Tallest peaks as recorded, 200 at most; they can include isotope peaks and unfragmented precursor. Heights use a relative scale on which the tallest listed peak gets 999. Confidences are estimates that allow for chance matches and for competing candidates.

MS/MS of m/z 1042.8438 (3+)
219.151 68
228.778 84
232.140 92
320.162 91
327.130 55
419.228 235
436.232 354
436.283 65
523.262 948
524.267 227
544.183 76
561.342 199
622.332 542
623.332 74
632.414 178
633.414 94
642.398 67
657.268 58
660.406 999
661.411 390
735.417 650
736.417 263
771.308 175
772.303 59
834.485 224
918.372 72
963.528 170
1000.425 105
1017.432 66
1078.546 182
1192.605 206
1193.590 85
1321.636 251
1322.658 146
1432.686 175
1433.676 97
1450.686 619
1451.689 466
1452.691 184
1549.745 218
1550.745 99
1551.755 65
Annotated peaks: 232.140 is y2+, 320.162 is int. TAF, 327.130 is int. PND, 419.228 is int. TAFV, 436.232 is y4+, 523.262 is y5+, 524.267 is y5+ M+1, 544.183 is int. PNDGC[Carbamidomethyl], 561.342 is b5+, 622.332 is y6+, 623.332 is y6+ M+1, 632.414 is a6+, 633.414 is a6+ M+1, 642.398 is b6-H2O+, 657.268 is int. PNDGC[Carbamidomethyl]L, 660.406 is b6+, 661.411 is b6+ M+1, 735.417 is y7+, 736.417 is y7+ M+1, 834.485 is y8+, 963.528 is y9+, 1078.546 is y10+, 1192.605 is y11+, 1321.636 is y12+, 1432.686 is y13-H2O+, 1450.686 is y13+, 1451.689 is y13+ M+1, 1452.691 is y13+ M+2, 1549.745 is y14+, 1550.745 is y14+ M+1, 1551.755 is y14+ M+2
First choice: KITAFVPNDGC[Carbamidomethyl]LNFVEENDEVLVSGFGR (0.99)
Modified residues: carbamidomethylation on C11
Error: -1.0 ppm
Backbone bonds with an ion: 14 of 27
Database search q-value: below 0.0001
Protein's organism: Caenorhabditis elegans

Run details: Material from Caenorhabditis elegans was analysed. Experimental condition: material: whole animals, neuronal proteins labelled by TurboID; genotype: pan-neuronal pkc-1(A160E) gain of function; pan-neuronal TurboID; time: young adult; extract: streptavidin-enriched proteins, total peptides. Enzymatic digestion was performed using trypsin. Instrument: Q Exactive HF, HCD.